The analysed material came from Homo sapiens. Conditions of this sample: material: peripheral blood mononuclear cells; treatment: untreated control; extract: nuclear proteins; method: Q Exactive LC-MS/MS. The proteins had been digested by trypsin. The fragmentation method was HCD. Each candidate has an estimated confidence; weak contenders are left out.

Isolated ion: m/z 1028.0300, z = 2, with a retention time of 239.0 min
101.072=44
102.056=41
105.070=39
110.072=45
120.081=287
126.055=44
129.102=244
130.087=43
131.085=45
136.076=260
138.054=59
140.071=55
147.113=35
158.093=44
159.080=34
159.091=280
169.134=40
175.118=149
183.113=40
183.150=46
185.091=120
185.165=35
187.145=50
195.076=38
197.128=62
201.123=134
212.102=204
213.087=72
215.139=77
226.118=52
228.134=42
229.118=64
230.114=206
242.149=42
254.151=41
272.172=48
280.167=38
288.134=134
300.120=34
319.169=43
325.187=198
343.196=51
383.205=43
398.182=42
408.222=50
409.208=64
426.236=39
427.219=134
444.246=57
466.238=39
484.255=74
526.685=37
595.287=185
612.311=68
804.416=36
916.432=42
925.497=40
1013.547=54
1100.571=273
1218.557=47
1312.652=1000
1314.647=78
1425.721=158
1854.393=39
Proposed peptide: QTLTWIPDSFFSSLLSGR (0.99)
Formula: C95H143N23O28
Precursor error: -0.9 ppm
Protein: SH3KBP1-binding protein 1 (SHKBP1, Q8TBC3)
Location: 35-52
Protein's organism: Homo sapiens
Measured neutral mass: 2054.045 Da
Stretches of unproven order: Q1-T2, P7-D8, F10-L15, S16-G17
Assigned peaks: 101.072 [a1]; 120.081 [immonium F]; 158.093 [y1-NH3]; 159.091 [immonium W]; 175.118 [y1]; 183.113 [SL-H2O internal]; 187.145 [TL-CO internal]; 197.128 [TL-H2O internal]; 201.123 [SL internal]; 212.102 [b2-H2O]; 213.087 [b2-NH3]; 215.139 [TL internal]; 230.114 [b2]; 288.134 [TW internal]; 300.120 [PDS internal]; 319.169 [y3]; 325.187 [b3-H2O]; 343.196 [b3]; 426.236 [b4-H2O]; 427.219 [b4-NH3]; 444.246 [b4]; 612.311 [b5-H2O]; 1013.547 [y9]; 1100.571 [y10]; 1312.652 [y12]; 1425.721 [y13]